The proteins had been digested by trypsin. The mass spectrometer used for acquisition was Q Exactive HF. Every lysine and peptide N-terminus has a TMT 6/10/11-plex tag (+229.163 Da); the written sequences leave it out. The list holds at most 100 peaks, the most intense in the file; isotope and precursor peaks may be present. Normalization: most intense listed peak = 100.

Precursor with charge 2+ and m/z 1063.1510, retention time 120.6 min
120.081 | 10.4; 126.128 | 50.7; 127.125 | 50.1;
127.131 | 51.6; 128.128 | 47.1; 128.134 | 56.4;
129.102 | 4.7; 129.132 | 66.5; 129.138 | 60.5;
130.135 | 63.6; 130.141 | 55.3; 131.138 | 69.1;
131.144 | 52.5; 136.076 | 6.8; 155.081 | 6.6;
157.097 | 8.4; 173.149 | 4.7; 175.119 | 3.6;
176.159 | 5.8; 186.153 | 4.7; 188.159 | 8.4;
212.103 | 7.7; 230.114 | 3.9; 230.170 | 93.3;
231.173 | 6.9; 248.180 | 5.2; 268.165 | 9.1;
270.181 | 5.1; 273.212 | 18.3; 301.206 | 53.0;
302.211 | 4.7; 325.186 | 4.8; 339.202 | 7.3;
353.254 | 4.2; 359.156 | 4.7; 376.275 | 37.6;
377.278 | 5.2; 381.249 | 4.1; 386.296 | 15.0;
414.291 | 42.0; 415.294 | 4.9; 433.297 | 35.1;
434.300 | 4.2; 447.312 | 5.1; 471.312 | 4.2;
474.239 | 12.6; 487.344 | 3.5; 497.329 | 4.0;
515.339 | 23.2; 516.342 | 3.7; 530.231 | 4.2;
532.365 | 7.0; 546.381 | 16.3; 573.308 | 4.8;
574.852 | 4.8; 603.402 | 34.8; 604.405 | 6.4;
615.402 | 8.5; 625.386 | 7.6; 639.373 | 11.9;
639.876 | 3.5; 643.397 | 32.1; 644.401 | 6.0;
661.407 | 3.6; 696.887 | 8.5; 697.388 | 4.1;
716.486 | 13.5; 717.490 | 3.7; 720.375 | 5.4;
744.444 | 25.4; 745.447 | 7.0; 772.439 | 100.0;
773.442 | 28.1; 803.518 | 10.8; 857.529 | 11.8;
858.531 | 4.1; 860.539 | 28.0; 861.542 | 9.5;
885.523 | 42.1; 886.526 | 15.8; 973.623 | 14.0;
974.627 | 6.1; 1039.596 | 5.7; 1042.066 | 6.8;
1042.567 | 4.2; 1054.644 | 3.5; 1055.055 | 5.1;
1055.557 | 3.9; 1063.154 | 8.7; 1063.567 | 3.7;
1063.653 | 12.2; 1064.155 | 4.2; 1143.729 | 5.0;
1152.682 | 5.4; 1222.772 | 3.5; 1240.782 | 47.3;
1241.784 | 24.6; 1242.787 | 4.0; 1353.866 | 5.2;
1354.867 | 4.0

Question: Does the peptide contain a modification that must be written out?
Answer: No, there is none to report.

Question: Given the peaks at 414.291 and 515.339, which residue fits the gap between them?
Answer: That is a gap of 101.048, so it matches threonine (T) (residue mass 101.048).

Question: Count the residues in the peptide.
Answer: Residue count: 17.

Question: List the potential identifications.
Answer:
  AITQELPGLLGSLGLGK - firm

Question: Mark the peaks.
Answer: {"376.275": "y1", "433.297": "y2", "546.381": "y3", "603.402": "y4", "716.486": "y5", "803.518": "y6", "860.539": "y7", "973.623": "y8", "1143.729": "y10", "1240.782": "y11", "1353.866": "y12", "301.206": "b1", "414.291": "b2", "515.339": "b3", "643.397": "b4", "772.439": "b5", "885.523": "b6", "1039.596": "b8", "1152.682": "b9", "1222.772": "y11-H2O", "497.329": "b3-H2O", "625.386": "b4-H2O", "273.212": "a1", "386.296": "a2", "487.344": "a3", "615.402": "a4", "744.444": "a5", "857.529": "a6", "1054.644": "parent-NH3^2", "1063.154": "parent^2", "155.081": "internal-PG", "212.103": "internal-TQ-H2O", "230.114": "internal-TQ", "268.165": "internal-LPG", "359.156": "internal-TQE", "381.249": "internal-LPGL", "230.170": "tag ion", "126.128": "reporter ion", "127.125": "reporter ion", "127.131": "reporter ion", "128.128": "reporter ion", "128.134": "reporter ion", "129.132": "reporter ion", "129.138": "reporter ion", "130.135": "reporter ion", "130.141": "reporter ion", "131.138": "reporter ion", "131.144": "reporter ion", "231.173": "tag ion M+1", "302.211": "b1 M+1", "377.278": "y1 M+1", "415.294": "b2 M+1", "434.300": "y2 M+1", "516.342": "b3 M+1", "604.405": "y4 M+1", "644.401": "b4 M+1", "717.490": "y5 M+1", "745.447": "a5 M+1", "773.442": "b5 M+1", "858.531": "a6 M+1", "861.542": "y7 M+1", "886.526": "b6 M+1", "974.627": "y8 M+1", "1063.653": "parent^2 M+1", "1064.155": "parent^2 M+2", "1241.784": "y11 M+1", "1242.787": "y11 M+2", "1354.867": "y12 M+1"}

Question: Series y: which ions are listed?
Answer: y1, y2, y3, y4, y5, y6, y7, y8, y10, y11 and y12.

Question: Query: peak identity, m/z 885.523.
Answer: The peak at m/z 885.523 is the ion b6, which here means the first 6 residues (AITQEL), charge 1+.

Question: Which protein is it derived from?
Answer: Sarcalumenin (SRL, F6WRB4), residues 793 to 809.